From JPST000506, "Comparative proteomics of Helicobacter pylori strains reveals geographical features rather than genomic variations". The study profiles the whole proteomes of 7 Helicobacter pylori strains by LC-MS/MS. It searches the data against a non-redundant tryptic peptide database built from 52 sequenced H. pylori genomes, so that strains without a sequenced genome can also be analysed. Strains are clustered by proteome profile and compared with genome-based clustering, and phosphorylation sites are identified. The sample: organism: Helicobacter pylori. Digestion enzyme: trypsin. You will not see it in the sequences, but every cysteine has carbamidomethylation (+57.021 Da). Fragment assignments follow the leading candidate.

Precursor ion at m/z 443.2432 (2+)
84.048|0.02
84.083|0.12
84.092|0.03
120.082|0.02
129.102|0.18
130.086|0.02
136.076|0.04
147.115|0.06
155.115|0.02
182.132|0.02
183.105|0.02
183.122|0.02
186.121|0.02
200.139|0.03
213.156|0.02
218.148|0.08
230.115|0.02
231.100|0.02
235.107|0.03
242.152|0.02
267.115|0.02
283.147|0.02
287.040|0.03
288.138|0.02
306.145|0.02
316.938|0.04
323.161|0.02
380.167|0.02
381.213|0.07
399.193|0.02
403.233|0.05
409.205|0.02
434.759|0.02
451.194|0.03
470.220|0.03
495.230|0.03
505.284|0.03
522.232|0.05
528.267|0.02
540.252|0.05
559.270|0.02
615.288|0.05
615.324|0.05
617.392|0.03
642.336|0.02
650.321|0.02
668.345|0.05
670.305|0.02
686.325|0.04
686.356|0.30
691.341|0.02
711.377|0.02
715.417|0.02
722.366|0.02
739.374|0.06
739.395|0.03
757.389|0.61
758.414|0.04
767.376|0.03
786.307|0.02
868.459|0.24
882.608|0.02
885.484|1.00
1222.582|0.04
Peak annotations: 120.082 (F immonium) | 129.102 (y_1-H2O) | 130.086 (y_1-NH3) | 136.076 (Y immonium) | 147.115 (y_1) | 182.132 (b_2-H2O) | 200.139 (b_2) | 218.148 (y_2) | 230.115 (int AAS) | 288.138 (int ASF-H2O) | 306.145 (int ASF) | 381.213 (y_3) | 505.284 (b_5) | 615.324 (y_5) | 650.321 (b_6-H2O) | 668.345 (b_6) | 686.356 (y_6) | 739.374 (b_7) | 757.389 (y_7) | 885.484 (precursor)
Proposed peptides:
#1 KAASFYAK [very high, 99%]
Modified residues: none; Calculated monoisotopic mass: 884.4756 Da; Share of listed intensity explained: 64%; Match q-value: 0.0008; Stretches of unproven order: S4-F5